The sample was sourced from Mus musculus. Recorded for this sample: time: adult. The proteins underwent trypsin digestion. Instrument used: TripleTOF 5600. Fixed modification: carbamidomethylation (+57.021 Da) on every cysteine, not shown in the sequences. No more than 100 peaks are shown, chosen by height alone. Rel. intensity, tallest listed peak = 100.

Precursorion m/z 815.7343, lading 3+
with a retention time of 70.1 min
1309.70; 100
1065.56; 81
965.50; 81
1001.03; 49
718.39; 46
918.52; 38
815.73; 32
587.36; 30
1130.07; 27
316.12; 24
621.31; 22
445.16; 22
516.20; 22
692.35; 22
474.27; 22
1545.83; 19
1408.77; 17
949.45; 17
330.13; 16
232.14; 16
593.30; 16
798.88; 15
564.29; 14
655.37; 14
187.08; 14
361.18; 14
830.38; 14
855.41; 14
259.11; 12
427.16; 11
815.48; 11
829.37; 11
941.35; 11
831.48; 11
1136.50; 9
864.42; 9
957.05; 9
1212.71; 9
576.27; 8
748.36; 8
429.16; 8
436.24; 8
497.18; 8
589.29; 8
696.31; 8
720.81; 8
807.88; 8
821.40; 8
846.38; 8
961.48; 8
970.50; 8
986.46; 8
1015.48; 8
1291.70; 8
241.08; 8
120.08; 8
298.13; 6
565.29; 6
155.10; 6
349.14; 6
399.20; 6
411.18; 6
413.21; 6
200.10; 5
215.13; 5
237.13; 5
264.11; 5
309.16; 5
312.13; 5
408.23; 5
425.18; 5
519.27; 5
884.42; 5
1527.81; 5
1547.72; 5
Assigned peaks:
y2 +GR: 232.14
y3 +E: 361.18
y4 +L: 474.27
y5 +L: 587.36
y6 +M: 718.39
y7 +I: 831.48
y8 +S: 918.52
y9 +F: 1065.56
y11 +PF: 1309.70
y11^2: 655.37
y12 +V: 1408.77
y13 +H: 1545.83
y18^2: 965.50
y19^2 +A: 1001.03
y21^2 +EE: 1130.07
b3 +DAE: 316.12
b4 +E: 445.16
b5 +A: 516.20
b12: 1136.50
b16^2: 807.88
b17^2 +I: 864.42
b19^2 +ML: 986.46
y11-H2O: 1291.70
y13-H2O: 1527.81
b16-H2O^2: 798.88
b17-H2O^2: 855.41
AEE internal: 330.13
immonium F: 120.08
Sequences that fit: {"DAEEAGGAQAHVPFFSIMLLEGR": "secure"}
Mass error: +0.7 ppm; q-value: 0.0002; Protein match: Laminin subunit alpha-1 (Lama1, P19137); Residues: 2537-2559; Measured neutral mass: 2444.181 Da; Stretches of unproven order: D1-A2, G6-A10, P13-F14, G22-R23